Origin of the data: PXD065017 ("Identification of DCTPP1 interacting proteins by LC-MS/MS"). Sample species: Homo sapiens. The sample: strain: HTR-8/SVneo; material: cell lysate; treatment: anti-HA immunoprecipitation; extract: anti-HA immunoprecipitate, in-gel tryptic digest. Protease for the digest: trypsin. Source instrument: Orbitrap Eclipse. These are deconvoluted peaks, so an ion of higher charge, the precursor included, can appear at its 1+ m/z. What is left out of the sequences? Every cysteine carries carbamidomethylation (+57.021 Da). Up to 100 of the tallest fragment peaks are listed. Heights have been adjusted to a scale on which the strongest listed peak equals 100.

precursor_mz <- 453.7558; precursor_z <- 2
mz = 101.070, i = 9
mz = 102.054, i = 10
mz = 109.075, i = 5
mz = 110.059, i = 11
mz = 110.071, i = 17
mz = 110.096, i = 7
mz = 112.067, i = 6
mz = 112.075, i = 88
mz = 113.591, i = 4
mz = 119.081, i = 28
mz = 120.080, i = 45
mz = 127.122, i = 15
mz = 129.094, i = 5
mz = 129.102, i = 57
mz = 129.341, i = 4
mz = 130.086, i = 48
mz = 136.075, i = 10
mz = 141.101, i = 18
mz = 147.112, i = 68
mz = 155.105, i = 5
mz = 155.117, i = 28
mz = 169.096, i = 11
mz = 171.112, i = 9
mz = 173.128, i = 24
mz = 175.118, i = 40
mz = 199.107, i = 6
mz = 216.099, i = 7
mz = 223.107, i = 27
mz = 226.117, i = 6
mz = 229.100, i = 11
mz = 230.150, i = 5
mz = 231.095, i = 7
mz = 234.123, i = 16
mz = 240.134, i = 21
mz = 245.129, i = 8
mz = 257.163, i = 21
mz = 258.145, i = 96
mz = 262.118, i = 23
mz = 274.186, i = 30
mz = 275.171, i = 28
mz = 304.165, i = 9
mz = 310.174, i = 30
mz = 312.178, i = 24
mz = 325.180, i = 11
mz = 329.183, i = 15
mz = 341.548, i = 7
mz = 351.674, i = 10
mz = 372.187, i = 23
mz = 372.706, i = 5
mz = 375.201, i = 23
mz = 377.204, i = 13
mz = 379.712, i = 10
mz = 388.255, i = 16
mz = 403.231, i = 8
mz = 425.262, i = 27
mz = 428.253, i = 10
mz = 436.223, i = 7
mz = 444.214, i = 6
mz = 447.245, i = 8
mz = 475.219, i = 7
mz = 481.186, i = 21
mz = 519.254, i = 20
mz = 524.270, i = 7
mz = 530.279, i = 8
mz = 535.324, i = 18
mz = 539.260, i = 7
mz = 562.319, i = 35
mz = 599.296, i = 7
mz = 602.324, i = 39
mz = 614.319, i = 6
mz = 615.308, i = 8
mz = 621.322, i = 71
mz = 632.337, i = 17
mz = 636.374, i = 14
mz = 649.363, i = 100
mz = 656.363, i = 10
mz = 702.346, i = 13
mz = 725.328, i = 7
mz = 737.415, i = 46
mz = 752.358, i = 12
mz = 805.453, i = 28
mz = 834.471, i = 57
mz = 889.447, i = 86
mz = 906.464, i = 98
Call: TK(+27.99)NFIQK [85%]
Modified residues: formylation on K2 | Chemical formula: C41H67N11O12 | Species: Homo sapiens | Measured neutral mass: 905.497 Da | Residues whose order the peaks leave open: none
Peak labels:
649.363 → y5
258.145 → b2
147.112 → y1
129.102 → y1-H2O
130.086 → y1-NH3
120.080 → imm. F
275.171 → y2
805.453 → y6
372.187 → b3
375.201 → int(NFI)
240.134 → b2-H2O
257.163 → y2-H2O
519.254 → b4
535.324 → y4
632.337 → b5
388.255 → y3
101.070 → imm. Q
615.308 → b5-NH3
403.231 → y6^2+
230.150 → a2